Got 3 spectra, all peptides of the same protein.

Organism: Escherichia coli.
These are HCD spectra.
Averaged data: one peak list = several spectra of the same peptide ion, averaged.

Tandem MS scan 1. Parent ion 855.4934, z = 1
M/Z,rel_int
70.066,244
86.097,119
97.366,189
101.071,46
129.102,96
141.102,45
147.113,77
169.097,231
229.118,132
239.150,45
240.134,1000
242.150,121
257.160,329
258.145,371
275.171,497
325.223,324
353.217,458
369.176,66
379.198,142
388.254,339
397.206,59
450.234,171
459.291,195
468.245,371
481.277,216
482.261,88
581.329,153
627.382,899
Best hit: EVPAAIQK - secure
Matched peaks:
y1: 147.11
y2: 275.17
y3: 388.25
y4: 459.29
y6: 627.38
b2: 229.12
b4: 397.21
b5: 468.25
b6: 581.33
y1-18: 129.10
y2-18: 257.16
b4-18: 379.20
b5-18: 450.23
internal PA-28: 141.10
internal PA: 169.10
internal PAA: 240.13
internal IQ: 242.15
internal PAAI: 353.22
internal PAAIQ: 481.28
Imm-P: 70.07
Imm-L/I: 86.10
Imm-Q: 101.07

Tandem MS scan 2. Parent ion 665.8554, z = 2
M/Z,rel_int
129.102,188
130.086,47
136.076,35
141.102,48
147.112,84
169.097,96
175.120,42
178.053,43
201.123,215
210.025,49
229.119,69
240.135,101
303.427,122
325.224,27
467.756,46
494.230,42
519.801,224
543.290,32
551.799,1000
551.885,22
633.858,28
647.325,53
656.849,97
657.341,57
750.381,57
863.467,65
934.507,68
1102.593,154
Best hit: EVPAAIQKAM(+15.99)EK - secure
Matched peaks:
y1: 147.11
y4: 494.23
y6: 750.38
y7: 863.47
y8: 934.51
y8^2+: 467.76
y10: 1102.59
y10^2+: 551.80
b2: 229.12
y1-18: 129.10
y1-17: 130.09
y10-64^2+: 519.80
y10-17^2+: 543.29
a2: 201.12
p-64^2+: 633.86
p-18^2+: 656.85
p-17^2+: 657.34
internal PA-28: 141.10
internal PA: 169.10
internal PAA: 240.14

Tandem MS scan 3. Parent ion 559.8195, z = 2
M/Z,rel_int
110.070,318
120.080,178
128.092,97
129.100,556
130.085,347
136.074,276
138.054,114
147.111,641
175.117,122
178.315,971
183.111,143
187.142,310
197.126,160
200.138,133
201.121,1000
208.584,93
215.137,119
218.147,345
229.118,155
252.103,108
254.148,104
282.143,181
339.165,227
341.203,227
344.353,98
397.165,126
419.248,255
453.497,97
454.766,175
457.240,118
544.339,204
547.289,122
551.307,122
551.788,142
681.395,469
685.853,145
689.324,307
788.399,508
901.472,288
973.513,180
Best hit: E(-18.01)VAGVHNVLAK - secure
Matched peaks:
y1: 147.11
y2: 218.15
y5: 544.34
y6: 681.40
y6^2+: 341.20
y8^2+: 419.25
y9^2+: 454.77
b3: 282.14
b4: 339.17
b7: 689.32
b8: 788.40
b9: 901.47
y1-18: 129.10
y1-17: 130.09
y2-18: 200.14
y2-17: 201.12
a2: 183.11
a3: 254.15
p-17^2+: 551.31
internal HN: 252.10
Imm-H: 110.07

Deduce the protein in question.
Small ribosomal subunit protein uS5 (rpsE, P0A7W1).

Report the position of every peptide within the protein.
EVPAAIQK (55-62), EVPAAIQKAMEK (55-66), EVAGVHNVLAK (116-126).

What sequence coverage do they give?
Of the 167 residues in the protein, the peptides cover 23, or 14%.